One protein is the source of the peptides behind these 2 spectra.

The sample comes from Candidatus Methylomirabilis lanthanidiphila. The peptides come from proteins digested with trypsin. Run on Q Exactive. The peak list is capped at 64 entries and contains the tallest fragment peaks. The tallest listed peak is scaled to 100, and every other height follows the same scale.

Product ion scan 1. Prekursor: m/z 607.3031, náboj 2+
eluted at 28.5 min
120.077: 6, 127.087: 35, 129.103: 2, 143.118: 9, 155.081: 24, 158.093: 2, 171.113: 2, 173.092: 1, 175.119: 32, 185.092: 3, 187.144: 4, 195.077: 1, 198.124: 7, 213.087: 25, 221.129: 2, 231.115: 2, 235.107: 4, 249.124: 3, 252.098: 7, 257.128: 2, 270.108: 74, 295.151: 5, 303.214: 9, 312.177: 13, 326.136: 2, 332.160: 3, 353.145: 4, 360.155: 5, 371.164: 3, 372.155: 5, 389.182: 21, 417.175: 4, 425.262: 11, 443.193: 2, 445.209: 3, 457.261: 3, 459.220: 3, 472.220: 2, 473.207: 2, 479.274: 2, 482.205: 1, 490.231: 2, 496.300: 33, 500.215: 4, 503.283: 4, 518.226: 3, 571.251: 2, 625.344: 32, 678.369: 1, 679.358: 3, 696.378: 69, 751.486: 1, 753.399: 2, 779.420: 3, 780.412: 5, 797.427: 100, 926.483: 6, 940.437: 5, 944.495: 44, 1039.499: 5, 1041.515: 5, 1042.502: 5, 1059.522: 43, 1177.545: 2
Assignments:
y1 +R 175.119
y2 +H 312.177
y3 +L 425.262
y4 +A 496.300
y5 +E 625.344
y6 +A 696.378
y7 +T 797.427
y8 +F 944.495
y9 +D 1059.522
b2 +GP 155.081
b3 +D 270.108
b4 +F 417.175
b5 +T 518.226
y1-NH3 158.093
y2-NH3 295.151
y4-NH3 479.274
y6-H2O 678.369
y6-NH3 679.358
y7-H2O 779.420
y8-H2O 926.483
y9-H2O 1041.515
y9-NH3 1042.502
b3-H2O 252.098
b5-H2O 500.215
b6-H2O 571.251
a2 127.087
a4 389.182
a5 490.231
int TA 173.092
int PD-CO 185.092
int PD 213.087
int FT-CO 221.129
int FT-H2O 231.115
int FT 249.124
int PDF 360.155
Sequence: GPDFTAEALHR
Confidence: 99%
Could also be: none found

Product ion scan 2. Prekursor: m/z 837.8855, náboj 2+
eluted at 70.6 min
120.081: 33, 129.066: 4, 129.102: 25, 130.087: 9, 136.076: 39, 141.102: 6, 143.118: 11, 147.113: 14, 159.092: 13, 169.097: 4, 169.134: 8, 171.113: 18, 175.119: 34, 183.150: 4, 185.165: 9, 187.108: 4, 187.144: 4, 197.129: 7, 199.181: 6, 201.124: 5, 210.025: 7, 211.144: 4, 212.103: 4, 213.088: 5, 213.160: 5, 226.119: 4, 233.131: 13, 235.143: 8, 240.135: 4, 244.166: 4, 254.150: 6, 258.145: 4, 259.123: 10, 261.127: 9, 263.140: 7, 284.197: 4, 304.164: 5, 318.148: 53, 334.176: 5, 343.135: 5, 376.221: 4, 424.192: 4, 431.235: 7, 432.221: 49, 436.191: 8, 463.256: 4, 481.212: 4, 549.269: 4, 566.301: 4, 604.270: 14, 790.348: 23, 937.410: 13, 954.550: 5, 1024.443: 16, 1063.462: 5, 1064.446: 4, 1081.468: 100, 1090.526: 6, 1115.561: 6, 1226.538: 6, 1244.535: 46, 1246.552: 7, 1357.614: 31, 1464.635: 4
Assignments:
y1 +R 175.119
y2 +E 304.164
y4 +GA 432.221
y6 +GD 604.270
y7 +W 790.348
y8 +F 937.410
y9 +S 1024.443
y10 +G 1081.468
y11 +Y 1244.535
y12 +L 1357.614
b2 +GL 171.113
b3 +M(+15.99) 318.148
b4 +L 431.235
y10-H2O 1063.462
y10-NH3 1064.446
b3-CH4SO 254.150
a2 143.118
int GA 129.066
int LM(+15.99)-CO 233.131
int LM(+15.99) 261.127
int LYG 334.176
int M(+15.99)LY 424.192
int M(+15.99)LYG 481.212
immonium F 120.081
immonium Y 136.076
immonium W 159.092
Sequence: GLM(+15.99)LYGSFWGDGAER
Confidence: 99%
Could also be: none found

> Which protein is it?
Nitric-oxide reductase (MELA_02434, A0A564ZL33).

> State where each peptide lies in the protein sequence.
GLMLYGSFWGDGAER (88-102), GPDFTAEALHR (103-113).

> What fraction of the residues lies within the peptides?
They cover 3% of the protein, 26 of its 813 residues.